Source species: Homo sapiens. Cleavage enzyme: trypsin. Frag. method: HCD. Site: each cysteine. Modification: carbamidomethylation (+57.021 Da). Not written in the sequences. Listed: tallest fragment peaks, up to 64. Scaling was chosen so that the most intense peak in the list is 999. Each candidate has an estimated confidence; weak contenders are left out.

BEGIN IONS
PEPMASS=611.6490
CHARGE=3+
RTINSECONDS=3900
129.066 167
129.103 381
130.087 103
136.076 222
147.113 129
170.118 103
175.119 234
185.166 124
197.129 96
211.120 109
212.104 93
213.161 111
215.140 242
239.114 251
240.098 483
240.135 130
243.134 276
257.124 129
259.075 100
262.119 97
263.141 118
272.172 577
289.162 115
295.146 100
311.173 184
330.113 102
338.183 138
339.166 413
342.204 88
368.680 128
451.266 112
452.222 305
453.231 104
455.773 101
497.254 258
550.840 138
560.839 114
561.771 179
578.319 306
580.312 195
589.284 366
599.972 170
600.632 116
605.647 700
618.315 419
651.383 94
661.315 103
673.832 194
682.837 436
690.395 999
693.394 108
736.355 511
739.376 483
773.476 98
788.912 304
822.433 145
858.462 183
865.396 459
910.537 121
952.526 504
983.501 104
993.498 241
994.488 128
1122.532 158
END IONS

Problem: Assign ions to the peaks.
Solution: 175.119 [y1 +R] | 289.162 [y2 +N] | 452.222 [y3 +Y] | 589.284 [y4 +H] | 295.146 [y4 2+] | 736.355 [y5 +F] | 368.680 [y5 2+] | 865.396 [y6 +E] | 993.498 [y7 +K] | 497.254 [y7 2+] | 1122.532 [y8 +E] | 561.771 [y8 2+] | 618.315 [y9 2+ +L] | 682.837 [y10 2+ +E] | 739.376 [y11 2+ +L] | 788.912 [y12 2+ +V] | 257.124 [b2 +QQ] | 673.832 [y10-H2O 2+] | 239.114 [b2-H2O] | 240.098 [b2-NH3] | 338.183 [b3-H2O] | 339.166 [b3-NH3] | 451.266 [b4-H2O] | 580.312 [b5-H2O] | 693.394 [b6-H2O] | 822.433 [b7-H2O] | 605.647 [parent-H2O 3+] | 185.166 [internal VL-CO] | 213.161 [internal VL] | 215.140 [internal LE-CO] | 243.134 [internal LE] | 342.204 [internal VLE] | 136.076 [Imm-Y]

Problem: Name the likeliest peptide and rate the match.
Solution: QQVLELEKEFHYNR
Confidence: almost certain

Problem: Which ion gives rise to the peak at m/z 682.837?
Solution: Ion y10 2+ is the peak at m/z 682.837: the last 10 residues (ELEKEFHYNR), charge 2+.